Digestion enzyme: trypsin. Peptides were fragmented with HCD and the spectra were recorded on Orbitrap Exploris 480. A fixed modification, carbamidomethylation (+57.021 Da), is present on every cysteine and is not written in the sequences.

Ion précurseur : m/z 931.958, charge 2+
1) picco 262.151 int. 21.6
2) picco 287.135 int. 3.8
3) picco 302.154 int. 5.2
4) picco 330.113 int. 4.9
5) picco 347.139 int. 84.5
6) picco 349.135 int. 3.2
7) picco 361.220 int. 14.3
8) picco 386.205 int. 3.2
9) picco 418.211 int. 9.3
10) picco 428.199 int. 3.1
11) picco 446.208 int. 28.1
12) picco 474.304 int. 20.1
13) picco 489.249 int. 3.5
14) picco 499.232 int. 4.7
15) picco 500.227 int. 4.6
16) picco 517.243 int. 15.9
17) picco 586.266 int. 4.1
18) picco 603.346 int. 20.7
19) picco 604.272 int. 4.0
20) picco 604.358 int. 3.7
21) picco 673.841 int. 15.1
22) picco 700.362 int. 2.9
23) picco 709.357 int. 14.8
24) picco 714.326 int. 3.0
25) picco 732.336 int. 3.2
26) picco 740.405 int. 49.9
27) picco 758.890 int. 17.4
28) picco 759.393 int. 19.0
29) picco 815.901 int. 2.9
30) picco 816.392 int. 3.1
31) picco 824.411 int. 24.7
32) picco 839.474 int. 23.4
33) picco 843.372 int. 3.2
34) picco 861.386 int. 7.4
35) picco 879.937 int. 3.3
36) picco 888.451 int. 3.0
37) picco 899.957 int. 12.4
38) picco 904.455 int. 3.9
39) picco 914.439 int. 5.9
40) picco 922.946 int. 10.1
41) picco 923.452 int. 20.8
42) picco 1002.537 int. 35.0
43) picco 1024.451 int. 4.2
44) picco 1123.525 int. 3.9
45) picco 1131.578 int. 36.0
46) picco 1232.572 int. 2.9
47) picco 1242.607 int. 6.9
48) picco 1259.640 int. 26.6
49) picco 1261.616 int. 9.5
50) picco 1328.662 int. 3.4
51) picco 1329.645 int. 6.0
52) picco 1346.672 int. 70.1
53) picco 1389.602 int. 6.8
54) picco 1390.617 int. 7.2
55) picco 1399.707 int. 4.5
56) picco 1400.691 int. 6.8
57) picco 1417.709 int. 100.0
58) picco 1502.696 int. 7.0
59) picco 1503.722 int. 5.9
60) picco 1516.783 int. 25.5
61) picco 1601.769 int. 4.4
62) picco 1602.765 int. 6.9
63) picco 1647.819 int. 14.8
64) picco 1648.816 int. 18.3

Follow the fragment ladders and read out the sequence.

Charge 2+ and m/z 931.958 put the neutral mass of the precursor at 1861.901 Da.

y ladder (C-terminus first), start = water + proton (19.018):
y2 262.151: +243.133 = perhaps D + K, or R + S (order unknown)
y3 361.220: +99.069 = V
y4 474.304: +113.084 = L/I
y5 603.346: +129.042 = E
y6 740.405: +137.059 = H
y7 839.474: +99.069 = V
y8 1002.537: +163.063 = Y
y9 1131.578: +129.041 = E
y10 1259.640: +128.062 = Q
y11 1346.672: +87.032 = S
y12 1417.709: +71.037 = A
y13 1516.783: +99.074 = V
y14 1647.819: +131.036 = M
Delta mass, final y ion to intact peptide (MH+): 215.09 = perhaps N + T, or Q + S (order unknown)

Reading from the N-terminal end, the b series starts at a proton (1.007):
b(n) 347.139: +346.132 = residues not identified by this step
b(n) 446.208: +99.069 = V
b(n) 517.243: +71.035 = A
b(n) 604.272: +87.029 = S
b(n) 732.336: +128.064 = Q
b(n) 861.386: +129.050 = E
b(n) 1024.451: +163.065 = Y
b(n) 1389.602: +365.151 = residues not identified by this step
b(n) 1502.696: +113.094 = L/I
b(n) 1601.769: +99.073 = V
Gap between the last b ion and the whole peptide (MH+, less water): 243.13 = perhaps D + K, or R + S (order unknown)

That gives (215.09 Da)MVASQEYVHELV(243.133 Da); these steps do not settle the rest. Each L may be isoleucine.

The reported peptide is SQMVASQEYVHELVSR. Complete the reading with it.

Gap 215.09 -> SQ (215.091)
Gap 243.133 -> SR (243.133)
Its calculated mass is 1861.899 Da, and the precursor gives 1861.901.

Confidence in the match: 99%
Identified fragments:
262.151,y2
287.135,internal-ASQ
302.154,internal-MVA
330.113,b3-NH3
347.139,b3
361.220,y3
386.205,internal-VASQ
418.211,a4
428.199,b4-H2O
446.208,b4
474.304,y4
489.249,a5
499.232,b5-H2O
517.243,b5
586.266,b6-H2O
603.346,y5
604.272,b6
673.841,y11(2+)
709.357,y12(2+)
714.326,b7-H2O
732.336,b7
740.405,y6
758.890,y13(2+)
759.393,y13(2+) iso1
815.901,y14-NH3(2+)
824.411,y14(2+)
839.474,y7
843.372,b8-H2O
861.386,b8
879.937,y15-NH3(2+)
888.451,y15(2+)
922.946,prec-H2O(2+)
923.452,prec-NH3(2+)
1002.537,y8
1024.451,b9
1131.578,y9
1242.607,y10-NH3
1259.640,y10
1328.662,y11-H2O
1329.645,y11-NH3
1346.672,y11
1389.602,b12
1390.617,b12 iso1
1399.707,y12-H2O
1400.691,y12-NH3
1417.709,y12
1502.696,b13
1516.783,y13
1601.769,b14
1602.765,b14 iso1
1647.819,y14
1648.816,y14 iso1